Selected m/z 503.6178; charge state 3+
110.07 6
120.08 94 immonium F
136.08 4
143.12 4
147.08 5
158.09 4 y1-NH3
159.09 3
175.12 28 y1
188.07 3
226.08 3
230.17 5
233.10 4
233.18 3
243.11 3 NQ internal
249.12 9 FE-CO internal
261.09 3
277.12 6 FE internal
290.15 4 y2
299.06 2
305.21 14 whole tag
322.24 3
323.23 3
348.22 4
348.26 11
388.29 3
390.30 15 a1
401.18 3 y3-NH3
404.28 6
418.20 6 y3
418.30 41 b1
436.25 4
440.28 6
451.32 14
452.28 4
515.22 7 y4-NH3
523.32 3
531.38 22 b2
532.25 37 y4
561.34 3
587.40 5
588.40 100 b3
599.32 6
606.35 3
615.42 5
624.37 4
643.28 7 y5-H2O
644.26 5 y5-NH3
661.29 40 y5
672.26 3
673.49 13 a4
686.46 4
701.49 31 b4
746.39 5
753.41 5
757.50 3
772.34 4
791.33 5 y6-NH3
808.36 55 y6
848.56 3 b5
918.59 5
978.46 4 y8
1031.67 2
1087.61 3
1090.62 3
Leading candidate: (tmtpro)-LLGIFENQDR 0.99
Formula: C61[13C]7H110N16[15N]2O20
Calculated mass: 1507.8319 Da
Mass error: -0.2 ppm
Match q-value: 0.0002
Observed mass: 1507.832 Da

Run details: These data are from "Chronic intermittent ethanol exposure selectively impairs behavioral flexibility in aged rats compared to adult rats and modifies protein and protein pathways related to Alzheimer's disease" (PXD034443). Sampled organism(s): Rattus norvegicus. Experimental condition: material: hippocampus; time: aged (70 weeks old at start); tmt mix: ethanol gavage and water gavage rats; fraction: 12. The proteins underwent trypsin digestion. Instrument of acquisition: Q Exactive HF.